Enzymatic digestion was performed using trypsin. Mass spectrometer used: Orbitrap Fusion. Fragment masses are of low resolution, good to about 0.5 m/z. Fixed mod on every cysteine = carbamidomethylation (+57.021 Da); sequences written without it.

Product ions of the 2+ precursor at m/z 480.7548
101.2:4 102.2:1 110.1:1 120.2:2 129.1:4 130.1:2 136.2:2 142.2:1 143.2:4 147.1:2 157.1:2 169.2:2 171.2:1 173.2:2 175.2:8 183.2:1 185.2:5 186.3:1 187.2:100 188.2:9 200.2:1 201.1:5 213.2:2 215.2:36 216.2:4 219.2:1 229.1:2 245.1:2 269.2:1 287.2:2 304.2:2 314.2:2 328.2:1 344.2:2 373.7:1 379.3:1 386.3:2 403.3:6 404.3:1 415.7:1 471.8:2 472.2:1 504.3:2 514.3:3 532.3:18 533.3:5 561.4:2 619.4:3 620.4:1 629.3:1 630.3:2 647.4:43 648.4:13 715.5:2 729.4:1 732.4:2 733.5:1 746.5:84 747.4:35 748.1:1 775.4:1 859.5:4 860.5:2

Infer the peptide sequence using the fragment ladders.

A precursor at m/z 480.7548 with charge 2+ means a neutral mass of 959.495 Da.

y ladder, read from the C-terminal end, beginning with water plus a proton (19.018):
y1 175.2: +156.2 = R
y2 304.2: +129.0 = E
y3 403.3: +99.1 = V
y4 532.3: +129.0 = E
y5 647.4: +115.1 = D
y6 746.5: +99.1 = V
y7 859.5: +113.0 = L/I
End of the y ladder to MH+: 101.0 = T

The matching sequence is TLVDEVER, which has a calculated mass of 959.492 Da. The masses do not tell L from I, so that choice is not read from the ladders.

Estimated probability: 99%
Assignments: 157.1 [y1-H2O], 175.2 [y1], 187.2 [a2], 215.2 [b2], 287.2 [y2-NH3], 304.2 [y2], 386.3 [y3-NH3], 403.3 [y3], 404.3 [y3 isotope], 514.3 [y4-H2O], 532.3 [y4], 533.3 [y4 isotope], 630.3 [y5-NH3], 647.4 [y5], 648.4 [y5 isotope], 746.5 [y6], 747.4 [y6 isotope], 859.5 [y7], 860.5 [y7 isotope]